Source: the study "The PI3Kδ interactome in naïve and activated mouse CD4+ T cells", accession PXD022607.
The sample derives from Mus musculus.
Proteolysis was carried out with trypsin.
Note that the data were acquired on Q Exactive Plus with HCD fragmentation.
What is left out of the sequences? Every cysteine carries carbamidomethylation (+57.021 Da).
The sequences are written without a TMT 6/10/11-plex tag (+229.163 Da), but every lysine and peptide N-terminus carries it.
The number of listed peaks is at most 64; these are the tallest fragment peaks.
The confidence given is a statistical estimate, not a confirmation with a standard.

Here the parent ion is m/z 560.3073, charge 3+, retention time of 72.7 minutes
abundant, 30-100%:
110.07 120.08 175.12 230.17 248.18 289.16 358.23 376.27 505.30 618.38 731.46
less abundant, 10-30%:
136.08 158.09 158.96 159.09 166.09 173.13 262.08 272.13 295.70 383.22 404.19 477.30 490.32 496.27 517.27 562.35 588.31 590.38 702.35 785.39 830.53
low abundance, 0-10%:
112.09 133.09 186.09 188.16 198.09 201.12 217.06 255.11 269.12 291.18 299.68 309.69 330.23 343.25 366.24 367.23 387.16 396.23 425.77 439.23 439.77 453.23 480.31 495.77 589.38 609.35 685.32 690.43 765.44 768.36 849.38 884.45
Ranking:
1. QFILVM(+15.99)NALDNR (confident, 99%)
Mods: oxidation on M6 | Chemical formula: C71[13C]4H124N19[15N]O21S | Precursor mass error: -4.4 ppm | Cleavages seen: 11 of 11 | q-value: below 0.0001 | From protein: SUMO-activating enzyme subunit 2 (Uba2, Q9Z1F9) | Taxon: Mus musculus | Observed mass: 1677.900 Da | Order taken from the database: none
Annotation: 175.12 [y1], 289.16 [y2], 404.19 [y3], 517.27 [y4], 588.31 [y5], 702.35 [y6], 849.38 [y7], 358.23 [b1], 505.30 [b2], 618.38 [b3], 731.46 [b4], 830.53 [b5], 158.09 [y1-NH3], 272.13 [y2-NH3], 387.16 [y3-NH3], 685.32 [y6-NH3], 785.39 [y7-CH4SO], 884.45 [y8-CH4SO], 330.23 [a1], 477.30 [a2], 590.38 [a3], 186.09 [internal NA], 262.08 [internal M(+15.99)N], 112.09 [imm R-NH3], 120.08 [imm F], 230.17 [tag ion]